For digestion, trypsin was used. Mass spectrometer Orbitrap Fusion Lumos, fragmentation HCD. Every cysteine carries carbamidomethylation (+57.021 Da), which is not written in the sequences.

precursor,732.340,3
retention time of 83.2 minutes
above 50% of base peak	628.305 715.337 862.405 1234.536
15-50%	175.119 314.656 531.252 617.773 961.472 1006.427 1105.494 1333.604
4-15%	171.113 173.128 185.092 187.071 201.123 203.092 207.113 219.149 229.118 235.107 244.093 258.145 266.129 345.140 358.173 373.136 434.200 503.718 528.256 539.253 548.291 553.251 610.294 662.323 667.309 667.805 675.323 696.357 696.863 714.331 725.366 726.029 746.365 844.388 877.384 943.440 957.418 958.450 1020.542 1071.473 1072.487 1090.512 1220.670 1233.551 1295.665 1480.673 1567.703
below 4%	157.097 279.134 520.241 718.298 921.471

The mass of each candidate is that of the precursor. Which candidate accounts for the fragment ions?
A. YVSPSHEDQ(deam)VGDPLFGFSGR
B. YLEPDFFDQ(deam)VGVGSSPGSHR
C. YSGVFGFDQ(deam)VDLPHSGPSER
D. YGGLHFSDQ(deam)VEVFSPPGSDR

YGGLHFSDQ(deam)VEVFSPPGSDR, listed as D. Matched ions (b and y): 1 for A, 1 for B, 1 for C and 24 for D.

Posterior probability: 99%
Peak assignments: y1 (175.12), y4 (434.20), y5 (531.25), y5++ (266.13), y6 (628.31), y6++ (314.66), y7 (715.34), y7++ (358.17), y8 (862.41), y9 (961.47), y10 (1090.51), b5 (528.26), b6 (675.32), b8 (877.38), b9 (1006.43), b9++ (503.72), b10 (1105.49), b10++ (553.25), b11 (1234.54), b11++ (617.77), b12 (1333.60), b12++ (667.31), b13 (1480.67), b14 (1567.70), y6-H2O (610.29), y8-H2O (844.39), int SP-CO (157.10), int GL (171.11), int SP (185.09), int Q(deam)V-CO (201.12), int FS-CO (207.11), int Q(deam)V (229.12), int FS (235.11)